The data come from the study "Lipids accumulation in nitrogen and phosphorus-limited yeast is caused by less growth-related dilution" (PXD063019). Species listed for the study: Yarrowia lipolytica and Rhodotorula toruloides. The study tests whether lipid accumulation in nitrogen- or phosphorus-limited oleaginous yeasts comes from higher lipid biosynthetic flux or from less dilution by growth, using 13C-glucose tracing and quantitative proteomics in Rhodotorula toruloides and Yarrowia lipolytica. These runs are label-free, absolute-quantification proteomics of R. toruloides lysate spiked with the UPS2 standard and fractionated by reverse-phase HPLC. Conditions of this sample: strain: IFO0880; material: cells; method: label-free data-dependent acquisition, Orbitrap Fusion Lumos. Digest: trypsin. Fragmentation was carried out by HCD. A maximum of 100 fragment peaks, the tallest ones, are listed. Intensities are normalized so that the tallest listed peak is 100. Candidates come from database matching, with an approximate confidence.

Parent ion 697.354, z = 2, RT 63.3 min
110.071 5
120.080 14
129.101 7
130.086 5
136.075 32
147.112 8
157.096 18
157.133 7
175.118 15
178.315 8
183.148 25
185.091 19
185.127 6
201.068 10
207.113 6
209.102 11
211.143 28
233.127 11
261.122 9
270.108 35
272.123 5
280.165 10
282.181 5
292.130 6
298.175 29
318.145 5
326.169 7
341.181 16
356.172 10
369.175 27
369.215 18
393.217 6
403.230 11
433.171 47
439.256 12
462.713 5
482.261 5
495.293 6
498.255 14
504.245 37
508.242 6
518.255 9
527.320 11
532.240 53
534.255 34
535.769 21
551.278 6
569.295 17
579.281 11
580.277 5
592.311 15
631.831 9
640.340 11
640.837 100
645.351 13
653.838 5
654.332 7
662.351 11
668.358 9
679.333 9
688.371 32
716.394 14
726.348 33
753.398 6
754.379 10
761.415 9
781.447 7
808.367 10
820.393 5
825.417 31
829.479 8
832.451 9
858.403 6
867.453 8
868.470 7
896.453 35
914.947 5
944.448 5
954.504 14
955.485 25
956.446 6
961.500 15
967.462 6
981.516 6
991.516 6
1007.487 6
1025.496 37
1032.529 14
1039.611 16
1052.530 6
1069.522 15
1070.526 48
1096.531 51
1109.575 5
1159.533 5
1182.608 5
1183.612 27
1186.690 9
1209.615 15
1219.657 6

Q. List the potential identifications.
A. SPLAEAVFADM[Oxidation]VK (firm)

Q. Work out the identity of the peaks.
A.
120.080 → immonium F
129.101 → y1-H2O
130.086 → y1-NH3
147.112 → y1
157.096 → a2
185.091 → b2
272.123 → internal AEA
280.165 → b3-H2O
282.181 → internal PLA
298.175 → b3
369.215 → b4
393.217 → y3
433.171 → internal ADM[Oxidation]V
482.261 → internal PLAEA
498.255 → b5
504.245 → y9-H2O^2+
508.242 → y4
551.278 → b6-H2O
569.295 → b6
579.281 → y5
653.838 → y12^2+
662.351 → y6-CH4SO
668.358 → b7
726.348 → y6
761.415 → y7-CH4SO
825.417 → y7
832.451 → y8-CH4SO
896.453 → y8
961.500 → y9-CH4SO
1007.487 → y9-H2O
1025.496 → y9
1032.529 → y10-CH4SO
1096.531 → y10
1209.615 → y11